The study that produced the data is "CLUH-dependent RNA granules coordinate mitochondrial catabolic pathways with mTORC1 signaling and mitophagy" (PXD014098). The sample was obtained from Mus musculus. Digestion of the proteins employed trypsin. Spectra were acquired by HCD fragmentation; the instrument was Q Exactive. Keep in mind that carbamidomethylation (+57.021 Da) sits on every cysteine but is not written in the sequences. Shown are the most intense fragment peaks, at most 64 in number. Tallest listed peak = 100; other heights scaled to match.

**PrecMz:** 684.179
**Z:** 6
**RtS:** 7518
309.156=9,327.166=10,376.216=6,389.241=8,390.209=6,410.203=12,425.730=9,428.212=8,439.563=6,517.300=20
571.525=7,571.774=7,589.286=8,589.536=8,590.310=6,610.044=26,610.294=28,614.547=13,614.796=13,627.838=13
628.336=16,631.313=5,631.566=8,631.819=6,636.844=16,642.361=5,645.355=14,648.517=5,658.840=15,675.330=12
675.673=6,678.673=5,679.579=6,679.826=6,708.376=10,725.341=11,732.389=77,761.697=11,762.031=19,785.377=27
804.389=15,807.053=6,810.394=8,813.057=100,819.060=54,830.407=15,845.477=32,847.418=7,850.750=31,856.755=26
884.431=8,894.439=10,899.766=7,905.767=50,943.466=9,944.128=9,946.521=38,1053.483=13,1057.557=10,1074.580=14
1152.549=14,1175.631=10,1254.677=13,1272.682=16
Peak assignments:
- y3 +IEK, 389.241
- y5 +GA, 517.300
- y6 +Q, 645.355
- y7 +S, 732.389
- y8 +I, 845.477
- y9 +T, 946.521
- y10 +Q, 1074.580
- y11 +T, 1175.631
- y12 +P, 1272.682
- y12^2+, 636.844
- b6, 642.361
- b7^2+ +H, 390.209
- b8^2+ +A, 425.730
- b11^2+ +ISE, 590.310
- b12^2+ +H, 658.840
- b12^3+, 439.563
- b13^2+ +V, 708.376
- b15^2+ +ED, 830.407
- b17^2+ +AG, 894.439
- b22^3+, 761.697
- b23^3+ +A, 785.377
- b24^3+ +T, 819.060
- b25^3+ +L, 856.755
- b26^3+ +M(+15.99), 905.767
- b27^3+ +L, 943.466
- y6-17, 628.336
- y10-17, 1057.557
- y12-18, 1254.677
- y12-18^2+, 627.838
- int(PTQ-18), 309.156
- int(PTQ), 327.166
- int(PTQT), 428.212
- b22^3+ 13C, 762.031
Possible sequences: {"EGRVISHAISEHVEDAGVHSGDATLM(+15.99)LPTQTISQGAIEK": "99%"}
Modified residues: oxidation on M26
Calculated mass: 4099.0280 Da
Explained intensity: 59%
Backbone bonds with an ion: 22 of 38
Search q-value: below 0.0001
From protein: Carbamoyl-phosphate synthase [ammonia], mitochondrial (Cps1, Q8C196)
Protein positions: 1184-1222
Protein's organism: Mus musculus
Stretches of unproven order: E1-S6, I9-E11, E14-D15, A16-G17, V18-D22, G35-A36, I37-K39